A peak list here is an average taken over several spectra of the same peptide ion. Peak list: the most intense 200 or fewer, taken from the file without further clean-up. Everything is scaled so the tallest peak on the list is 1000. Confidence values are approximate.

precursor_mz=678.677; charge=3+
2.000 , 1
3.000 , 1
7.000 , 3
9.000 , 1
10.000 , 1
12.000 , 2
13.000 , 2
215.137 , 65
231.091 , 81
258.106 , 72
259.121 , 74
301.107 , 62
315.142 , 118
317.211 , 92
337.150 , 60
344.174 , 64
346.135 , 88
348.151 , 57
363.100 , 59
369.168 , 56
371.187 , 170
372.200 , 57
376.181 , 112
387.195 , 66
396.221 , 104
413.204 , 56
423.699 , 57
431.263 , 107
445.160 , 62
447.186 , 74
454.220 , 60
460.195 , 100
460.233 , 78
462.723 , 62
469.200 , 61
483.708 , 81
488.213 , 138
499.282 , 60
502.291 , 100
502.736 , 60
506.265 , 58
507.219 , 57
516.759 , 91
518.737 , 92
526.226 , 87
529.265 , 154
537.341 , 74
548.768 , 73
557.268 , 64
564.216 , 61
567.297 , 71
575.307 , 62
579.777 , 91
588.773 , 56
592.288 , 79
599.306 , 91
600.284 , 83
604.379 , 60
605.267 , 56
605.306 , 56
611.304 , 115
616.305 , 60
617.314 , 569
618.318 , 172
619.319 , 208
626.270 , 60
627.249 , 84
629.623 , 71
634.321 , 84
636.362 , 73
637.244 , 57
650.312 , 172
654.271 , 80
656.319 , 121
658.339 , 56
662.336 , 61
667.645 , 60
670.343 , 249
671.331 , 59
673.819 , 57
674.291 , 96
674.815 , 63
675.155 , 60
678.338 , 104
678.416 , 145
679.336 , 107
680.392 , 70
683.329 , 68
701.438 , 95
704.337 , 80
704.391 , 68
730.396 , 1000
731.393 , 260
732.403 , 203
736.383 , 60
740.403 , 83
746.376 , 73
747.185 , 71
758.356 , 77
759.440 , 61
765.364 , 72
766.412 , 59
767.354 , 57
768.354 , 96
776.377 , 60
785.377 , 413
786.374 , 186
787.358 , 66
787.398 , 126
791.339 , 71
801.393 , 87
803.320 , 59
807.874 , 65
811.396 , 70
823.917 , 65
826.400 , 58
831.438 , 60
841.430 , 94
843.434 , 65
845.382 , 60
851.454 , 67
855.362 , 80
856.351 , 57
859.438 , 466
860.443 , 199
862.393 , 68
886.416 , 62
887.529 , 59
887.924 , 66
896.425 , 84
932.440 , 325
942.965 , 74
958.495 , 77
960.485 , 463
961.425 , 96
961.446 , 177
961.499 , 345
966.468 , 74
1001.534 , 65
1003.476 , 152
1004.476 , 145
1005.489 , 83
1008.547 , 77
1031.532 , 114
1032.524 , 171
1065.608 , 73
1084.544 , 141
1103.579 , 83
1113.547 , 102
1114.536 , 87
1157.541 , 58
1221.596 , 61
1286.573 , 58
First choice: IEQWIDFAATEIDANIGK, 99%
Modified residues: none | Theoretical neutral mass: 2033.0106 Da | Matched intensity: 48% | Backbone bonds with an ion: 14 of 17 | Residues the ladder does not order: I1-E2, I16-K18
Fragment assignments: 215.137 [a2]; 231.091 [int. TE]; 258.106 [int. EQ]; 301.107 [int. DAN]; 315.142 [int. QW]; 317.211 [y3]; 344.174 [int. TEI]; 371.187 [b3]; 376.181 [int. IDF]; 431.263 [y4]; 502.291 [y5]; 529.265 [a4]; 557.268 [b4]; 599.306 [y6-H2O]; 600.284 [y6-NH3]; 616.305 [y12-H2O^2]; 617.314 [y6]; 618.318 [y6 iso1]; 670.343 [b5]; 673.819 [y13-H2O^2]; 730.396 [y7]; 731.393 [y7 iso1]; 732.403 [y7 iso2]; 767.354 [b6-H2O]; 768.354 [b6-NH3]; 785.377 [b6]; 786.374 [b6 iso1]; 841.430 [y8-H2O]; 859.438 [y8]; 860.443 [y8 iso1]; 887.924 [y16-NH3^2]; 896.425 [y16^2]; 932.440 [b7]; 960.485 [y9]; 961.499 [y9 iso1]; 1003.476 [b8]; 1004.476 [b8 iso1]; 1005.489 [b8 iso2]; 1031.532 [y10]; 1084.544 [y11-H2O]; 1157.541 [b10-H2O]; 1286.573 [b11-H2O]

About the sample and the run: The sample comes from Zea mays. The peptide ions were fragmented by CID.